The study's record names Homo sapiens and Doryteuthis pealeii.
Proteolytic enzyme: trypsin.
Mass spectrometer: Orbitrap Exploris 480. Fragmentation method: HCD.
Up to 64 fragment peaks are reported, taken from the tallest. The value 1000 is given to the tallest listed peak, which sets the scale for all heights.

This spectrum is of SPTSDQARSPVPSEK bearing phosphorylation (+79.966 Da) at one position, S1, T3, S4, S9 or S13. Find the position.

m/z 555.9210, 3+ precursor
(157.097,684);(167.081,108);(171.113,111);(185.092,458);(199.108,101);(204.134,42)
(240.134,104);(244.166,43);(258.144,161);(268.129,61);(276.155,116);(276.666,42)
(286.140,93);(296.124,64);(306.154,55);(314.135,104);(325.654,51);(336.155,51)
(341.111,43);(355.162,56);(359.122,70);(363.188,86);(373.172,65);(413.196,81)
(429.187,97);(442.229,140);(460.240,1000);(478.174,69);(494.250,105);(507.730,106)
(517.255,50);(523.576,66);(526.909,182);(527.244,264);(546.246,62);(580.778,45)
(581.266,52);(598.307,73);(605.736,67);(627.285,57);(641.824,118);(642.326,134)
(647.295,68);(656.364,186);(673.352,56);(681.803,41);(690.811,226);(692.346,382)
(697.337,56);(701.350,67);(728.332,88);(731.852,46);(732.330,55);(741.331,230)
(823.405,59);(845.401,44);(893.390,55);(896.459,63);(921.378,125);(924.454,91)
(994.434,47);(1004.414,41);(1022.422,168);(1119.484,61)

It sits on S9: SPTSDQARS(+79.97)PVPSEK. What is seen for y(4) at 460.240 and y(6) at 656.364 fits S9 and does not fit S13. There is a fit between b(4) at 373.172 and y(11)²⁺ at 647.295 and S9, and none between b(4) at 373.172 and y(11)²⁺ at 647.295 and S4. When tested against b(3) at 286.140, y(11)²⁺ at 647.295 and y(12)²⁺ at 690.811, the placement at S9 holds and the placement at T3 does not.

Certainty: firm
Marked peaks: 157.097: a(2), 167.081: b(2)-H2O, 171.113: internal-PT-CO, 185.092: b(2), 199.108: internal-PT, 258.144: a(3), 268.129: b(3)-H2O, 276.155: y(2), 286.140: b(3), 296.124: internal-PSE-H2O, 314.135: internal-PSE, 355.162: b(4)-H2O, 363.188: y(3), 373.172: b(4), 413.196: b(8)-H2O²⁺, 442.229: y(4)-H2O, 460.240: y(4), 526.909: y(14)³⁺, 527.244: y(14)³⁺+i, 580.778: y(10)-H2O²⁺, 581.266: y(10)-NH3²⁺, 598.307: y(11)-H3PO4²⁺, 641.824: y(12)-H3PO4²⁺, 642.326: y(12)-H3PO4²⁺+i, 647.295: y(11)²⁺, 656.364: y(6), 681.803: y(12)-H2O²⁺, 690.811: y(12)²⁺, 692.346: y(13)-H3PO4²⁺, 732.330: y(13)-H2O²⁺, 741.331: y(13)²⁺